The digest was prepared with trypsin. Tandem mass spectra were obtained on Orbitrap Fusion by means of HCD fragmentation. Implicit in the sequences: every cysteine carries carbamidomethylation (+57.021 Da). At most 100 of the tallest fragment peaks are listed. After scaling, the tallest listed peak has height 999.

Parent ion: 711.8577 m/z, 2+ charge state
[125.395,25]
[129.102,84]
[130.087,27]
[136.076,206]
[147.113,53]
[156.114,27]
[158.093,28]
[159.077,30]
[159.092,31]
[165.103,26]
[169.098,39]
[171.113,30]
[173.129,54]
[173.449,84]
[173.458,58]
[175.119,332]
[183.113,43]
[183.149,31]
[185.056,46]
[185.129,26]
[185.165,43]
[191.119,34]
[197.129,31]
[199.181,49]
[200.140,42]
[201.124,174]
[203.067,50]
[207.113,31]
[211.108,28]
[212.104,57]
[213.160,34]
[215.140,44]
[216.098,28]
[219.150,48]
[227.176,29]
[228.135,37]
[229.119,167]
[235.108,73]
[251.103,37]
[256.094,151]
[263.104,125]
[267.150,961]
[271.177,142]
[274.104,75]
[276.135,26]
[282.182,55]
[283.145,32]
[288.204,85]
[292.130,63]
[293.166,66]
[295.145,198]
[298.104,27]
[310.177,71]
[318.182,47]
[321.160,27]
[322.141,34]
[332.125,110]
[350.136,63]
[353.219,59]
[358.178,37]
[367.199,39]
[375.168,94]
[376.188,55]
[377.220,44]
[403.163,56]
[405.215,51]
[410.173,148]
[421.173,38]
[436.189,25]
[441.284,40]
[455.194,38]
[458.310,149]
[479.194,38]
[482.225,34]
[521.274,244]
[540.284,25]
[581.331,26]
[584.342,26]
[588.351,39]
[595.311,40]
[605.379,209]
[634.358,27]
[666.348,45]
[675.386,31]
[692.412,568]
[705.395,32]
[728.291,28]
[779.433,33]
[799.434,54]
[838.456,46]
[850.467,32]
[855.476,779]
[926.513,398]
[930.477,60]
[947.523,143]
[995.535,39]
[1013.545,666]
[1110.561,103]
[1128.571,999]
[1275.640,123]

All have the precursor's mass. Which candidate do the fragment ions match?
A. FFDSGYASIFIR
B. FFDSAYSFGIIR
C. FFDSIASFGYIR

Choice B (FFDSAYSFGIIR). In terms of matched b and y ions, the counts are 8 for A, 12 for B and 8 for C.

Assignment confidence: secure, 99%
Explained peaks:
- imm(Y), 136.076
- y1-NH3, 158.093
- SA internal, 159.077
- GI internal, 171.113
- y1, 175.119
- DS-H2O internal, 185.056
- II-CO internal, 199.181
- DS internal, 203.067
- AY-CO internal, 207.113
- II internal, 227.176
- AY internal, 235.108
- YS internal, 251.103
- DSA-H2O internal, 256.094
- FD internal, 263.104
- a2, 267.150
- y2-NH3, 271.177
- DSA internal, 274.104
- y2, 288.204
- SFG internal, 292.130
- b2, 295.145
- FGI internal, 318.182
- SAY internal, 322.141
- FDS-H2O internal, 332.125
- FDS internal, 350.136
- SFGI internal, 405.215
- b3, 410.173
- FDSA internal, 421.173
- y4-NH3, 441.284
- YSFG internal, 455.194
- y4, 458.310
- b4-H2O, 479.194
- y5-NH3, 588.351
- y5, 605.379
- y6-NH3, 675.386
- y6, 692.412
- y7-NH3, 838.456
- y7, 855.476
- y8, 926.513
- y9-H2O, 995.535
- y9, 1013.545
- y10-H2O, 1110.561
- y10, 1128.571
- y11, 1275.640